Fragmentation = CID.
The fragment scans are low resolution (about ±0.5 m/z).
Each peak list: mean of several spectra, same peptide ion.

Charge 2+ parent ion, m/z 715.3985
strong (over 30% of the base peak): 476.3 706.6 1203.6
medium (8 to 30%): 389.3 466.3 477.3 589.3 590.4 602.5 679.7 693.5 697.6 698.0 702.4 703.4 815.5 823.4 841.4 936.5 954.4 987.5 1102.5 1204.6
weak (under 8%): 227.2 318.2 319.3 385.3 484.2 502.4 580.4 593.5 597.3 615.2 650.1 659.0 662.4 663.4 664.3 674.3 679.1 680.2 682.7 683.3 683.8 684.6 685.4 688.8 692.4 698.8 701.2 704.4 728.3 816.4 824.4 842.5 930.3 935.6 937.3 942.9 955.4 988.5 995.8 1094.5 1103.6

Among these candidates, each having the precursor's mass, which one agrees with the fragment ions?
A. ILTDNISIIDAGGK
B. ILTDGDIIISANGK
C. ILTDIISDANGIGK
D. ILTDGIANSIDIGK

B
Matched b and y fragment ions: 6 for A, 17 for B, 8 for C and 8 for D.

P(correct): 0.99
Fragment assignments: y3 (318.2); y4 (389.3); y5 (476.3); y6 (589.3); y7 (702.4); y8 (815.5); y10 (987.5); y11 (1102.5); y12 (1203.6); y12++ (602.5); y13++ (659.0); b2 (227.2); b6 (615.2); b7 (728.3); b8 (841.4); b9 (954.4); b6-H2O (597.3); b8-H2O (823.4); b9-H2O (936.5); b11-H2O (1094.5); precursor-H2O++ (706.6); y5 isotope (477.3); y6 isotope (590.4); y7 isotope (703.4); y8 isotope (816.4); b8-H2O isotope (824.4); b8 isotope (842.5); b9 isotope (955.4); y10 isotope (988.5); y11 isotope (1103.6); y12 isotope (1204.6)